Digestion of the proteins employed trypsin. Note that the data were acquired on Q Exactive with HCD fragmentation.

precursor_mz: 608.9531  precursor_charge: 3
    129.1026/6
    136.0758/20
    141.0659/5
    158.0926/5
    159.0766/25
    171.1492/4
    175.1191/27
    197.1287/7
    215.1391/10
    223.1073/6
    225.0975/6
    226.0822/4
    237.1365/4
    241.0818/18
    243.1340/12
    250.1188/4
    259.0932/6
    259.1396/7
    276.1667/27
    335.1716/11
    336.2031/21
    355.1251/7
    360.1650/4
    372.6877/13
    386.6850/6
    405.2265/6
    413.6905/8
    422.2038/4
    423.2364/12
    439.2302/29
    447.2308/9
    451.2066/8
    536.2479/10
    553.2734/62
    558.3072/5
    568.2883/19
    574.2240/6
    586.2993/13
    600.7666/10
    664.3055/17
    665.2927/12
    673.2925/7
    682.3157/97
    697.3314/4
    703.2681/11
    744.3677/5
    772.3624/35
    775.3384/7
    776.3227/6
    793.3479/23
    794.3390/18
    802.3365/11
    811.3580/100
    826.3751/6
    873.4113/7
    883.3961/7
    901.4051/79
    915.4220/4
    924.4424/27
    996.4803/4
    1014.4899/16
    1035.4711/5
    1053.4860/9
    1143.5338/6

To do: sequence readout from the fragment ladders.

In neutral form, the 3+ precursor at m/z 608.9531 has a mass of 1823.837 Da.

Series: y; read from: C-terminus; start: water plus a proton (19.018):
y1 175.1191: +156.1013 = R
y2 276.1667: +101.0476 = T
y3 439.2302: +163.0635 = Y
y4 553.2734: +114.0432 = N
y5 682.3157: +129.0423 = E
y6 811.3580: +129.0423 = E
y7 924.4424: +113.0844 = L/I
y8 1053.4860: +129.0436 = E
MH+ - last y ion: 771.36 = a gap that this step does not resolve

b ladder as read from the N-terminus, with a proton (1.007) as the base:
b? 336.2031: +335.1958 = a gap that this step does not resolve
b? 423.2364: +87.0333 = S
b? 586.2993: +163.0629 = Y
b? 772.3624: +186.0631 = E(+57.02)
b? 901.4051: +129.0427 = E
b? 1014.4899: +113.0848 = L/I
b? 1143.5338: +129.0439 = E

Together the steps give <335.1958>SYE[Carbamidomethyl]ELEENYTR, with each open stretch written as its mass. I and L are not distinguished.

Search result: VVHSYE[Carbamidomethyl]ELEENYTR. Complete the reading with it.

335.1958: VVH, 335.196 by calculation
The peptide's calculated mass is 1823.833 Da.

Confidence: good, 90%
Fragment ions:
136.08 immonium Y
158.09 y1-NH3+
171.15 a2+
175.12 y1+
215.14 int(EL-CO)
225.10 int(HS)
237.14 int(VH)
241.08 int(EE-H2O)
243.13 int(EL)
259.09 int(EE)
259.14 y2-NH3+
276.17 y2+
336.20 b3+
386.69 b6++
405.23 b4-H2O+
422.20 y3-NH3+
423.24 b4+
439.23 y3+
451.21 b7++
536.25 y4-NH3+
553.27 y4+
558.31 a5+
568.29 b5-H2O+
574.22 int(HSYE[Carbamidomethyl])
586.30 b5+
664.31 y5-H2O+
665.29 y5-NH3+
682.32 y5+
744.37 a6+
772.36 b6+
775.34 b12++
793.35 y6-H2O+
794.34 y6-NH3+
811.36 y6+
873.41 a7+
883.40 b7-H2O+
901.41 b7+
924.44 y7+
996.48 b8-H2O+
1014.49 b8+
1035.47 y8-H2O+
1053.49 y8+
1143.53 b9+